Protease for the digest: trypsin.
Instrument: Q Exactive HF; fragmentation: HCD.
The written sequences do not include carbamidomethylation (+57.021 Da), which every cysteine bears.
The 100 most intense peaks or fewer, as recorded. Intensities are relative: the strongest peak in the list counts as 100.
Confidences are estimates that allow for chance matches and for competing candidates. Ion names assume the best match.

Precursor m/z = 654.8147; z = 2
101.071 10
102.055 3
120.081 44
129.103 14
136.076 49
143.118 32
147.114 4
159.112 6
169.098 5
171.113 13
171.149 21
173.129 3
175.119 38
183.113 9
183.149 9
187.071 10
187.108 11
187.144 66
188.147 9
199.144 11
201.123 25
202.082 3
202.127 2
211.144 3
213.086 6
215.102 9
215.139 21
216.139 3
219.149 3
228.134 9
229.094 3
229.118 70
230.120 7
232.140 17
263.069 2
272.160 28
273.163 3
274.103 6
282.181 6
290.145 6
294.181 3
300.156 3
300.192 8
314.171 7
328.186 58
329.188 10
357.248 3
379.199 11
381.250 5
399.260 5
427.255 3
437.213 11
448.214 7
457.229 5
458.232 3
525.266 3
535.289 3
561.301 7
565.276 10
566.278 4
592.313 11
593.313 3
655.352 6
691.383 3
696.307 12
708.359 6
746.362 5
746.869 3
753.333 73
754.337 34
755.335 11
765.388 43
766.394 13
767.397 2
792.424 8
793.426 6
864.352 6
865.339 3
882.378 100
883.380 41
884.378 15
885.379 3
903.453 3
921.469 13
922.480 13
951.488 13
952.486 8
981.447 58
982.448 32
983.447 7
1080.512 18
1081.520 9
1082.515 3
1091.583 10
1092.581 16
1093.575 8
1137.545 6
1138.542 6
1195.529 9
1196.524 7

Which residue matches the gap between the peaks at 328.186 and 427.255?
The distance between the peaks is 99.069, which fits the residue mass of valine (V), 99.068.

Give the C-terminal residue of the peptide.
Arginine, written R.

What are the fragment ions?
m/z 175.119: y1
m/z 290.145: y2
m/z 437.213: y3
m/z 565.276: y4
m/z 696.307: y5
m/z 753.333: y6
m/z 882.378: y7
m/z 981.447: y8
m/z 1080.512: y9
m/z 1195.529: y10
m/z 229.118: b2
m/z 328.186: b3
m/z 427.255: b4
m/z 201.123: a2
m/z 300.192: a3
m/z 399.260: a4
m/z 171.149: VV-CO internal
m/z 187.071: EG internal
m/z 187.108: DV-CO internal
m/z 199.144: VV internal
m/z 215.102: DV internal
m/z 314.171: DVV internal
m/z 101.071: immonium Q
m/z 102.055: immonium E
m/z 120.081: immonium F
m/z 202.127: a2 13C
m/z 230.120: b2 13C
m/z 329.188: b3 13C
m/z 566.278: y4 13C
m/z 754.337: y6 13C
m/z 755.335: y6 13C2
m/z 883.380: y7 13C
m/z 884.378: y7 13C2
m/z 885.379: y7 13C3
m/z 982.448: y8 13C
m/z 983.447: y8 13C2
m/z 1081.520: y9 13C
m/z 1082.515: y9 13C2
m/z 1196.524: y10 13C

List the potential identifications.
LDVVEGMQFDR - very strong

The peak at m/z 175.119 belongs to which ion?
At m/z 175.119: y1, corresponding to the last residue (R), charge 1+.

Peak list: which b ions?
b2, b3 and b4.

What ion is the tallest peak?
You are looking at y7 at m/z 882.378, which corresponds to the last 7 residues (EGMQFDR), charge 1+.